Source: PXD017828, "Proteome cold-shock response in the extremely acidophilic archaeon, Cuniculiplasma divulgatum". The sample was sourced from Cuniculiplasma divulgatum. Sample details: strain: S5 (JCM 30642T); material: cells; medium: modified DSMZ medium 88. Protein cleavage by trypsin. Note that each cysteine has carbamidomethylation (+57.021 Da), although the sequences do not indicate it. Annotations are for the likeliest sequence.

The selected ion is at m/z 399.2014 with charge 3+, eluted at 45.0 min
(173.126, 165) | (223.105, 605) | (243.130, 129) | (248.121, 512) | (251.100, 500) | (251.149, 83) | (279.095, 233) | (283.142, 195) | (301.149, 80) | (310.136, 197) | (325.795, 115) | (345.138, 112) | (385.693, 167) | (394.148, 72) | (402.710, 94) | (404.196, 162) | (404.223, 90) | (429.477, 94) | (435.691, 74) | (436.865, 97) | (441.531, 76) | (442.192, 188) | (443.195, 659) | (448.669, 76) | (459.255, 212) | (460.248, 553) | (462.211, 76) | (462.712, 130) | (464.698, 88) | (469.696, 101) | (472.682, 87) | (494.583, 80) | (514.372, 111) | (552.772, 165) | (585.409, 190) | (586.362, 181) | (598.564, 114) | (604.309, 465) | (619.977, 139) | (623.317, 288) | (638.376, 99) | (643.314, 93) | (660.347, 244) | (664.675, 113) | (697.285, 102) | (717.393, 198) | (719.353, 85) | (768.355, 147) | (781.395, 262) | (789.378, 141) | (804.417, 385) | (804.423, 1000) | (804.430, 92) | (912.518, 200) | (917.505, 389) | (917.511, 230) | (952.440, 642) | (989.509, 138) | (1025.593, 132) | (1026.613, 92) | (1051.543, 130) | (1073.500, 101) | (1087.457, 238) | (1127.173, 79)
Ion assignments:
251.100 a2
279.095 b2
301.149 int GDK
402.710 y7²⁺
459.255 y8²⁺
604.309 y5
717.393 y6
804.423 y7
917.505 y8
Peptide call: DYLSLGDKER
ID confidence: fairly confident
Chemical formula: C51H82N14O19
Monoisotopic mass: 1194.5881 Da
Intensity explained: 24%
Backbone bonds with an ion: 4 of 9
Protein match: Small ribosomal subunit protein eS4 (rps4e, A0A1N5VXM9)
Species: Cuniculiplasma divulgatum
Residues the ladder does not order: D1-Y2, G6-R10